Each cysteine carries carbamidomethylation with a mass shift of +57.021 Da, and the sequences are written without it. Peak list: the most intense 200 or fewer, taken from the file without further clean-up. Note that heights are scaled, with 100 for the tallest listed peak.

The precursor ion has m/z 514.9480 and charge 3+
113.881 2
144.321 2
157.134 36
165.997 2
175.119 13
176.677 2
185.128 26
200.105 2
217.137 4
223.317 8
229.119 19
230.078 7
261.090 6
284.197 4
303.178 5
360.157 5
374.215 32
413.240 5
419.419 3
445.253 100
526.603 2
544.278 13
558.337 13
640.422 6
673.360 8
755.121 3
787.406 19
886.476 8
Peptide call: ALVEMIVNDLAAQR [almost certain, 99%]
PTMs: none | Chemical formula: C66H115N19O21S | Theoretical neutral mass: 1541.8236 Da | Error: -0.9 ppm | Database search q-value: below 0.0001 | Protein match: Uncharacterized protein (NVIE_020970, A0A060HLJ3) | Organism: Nitrososphaera viennensis | Residues the ladder does not order: A1-L2
Peak labels:
157.134 a2
175.119 y1
185.128 b2
229.119 VE internal
230.078 ND internal
261.090 EM internal
284.197 b3
303.178 y2
360.157 VEM internal
374.215 y3
413.240 b4
445.253 y4
544.278 b5
558.337 y5
673.360 y6
787.406 y7
886.476 y8

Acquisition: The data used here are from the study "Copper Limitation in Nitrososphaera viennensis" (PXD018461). The origin of the sample is Nitrososphaera viennensis EN76. Experimental condition: strain: EN76; material: cells; treatment: copper limitation (TETA chelator); time: 13 days; extract: TRIzol protein extract. Protease for the digest: trypsin. Analysis was carried out on Q Exactive Plus. Fragments with a clear isotope pattern were recalculated as singly charged ions.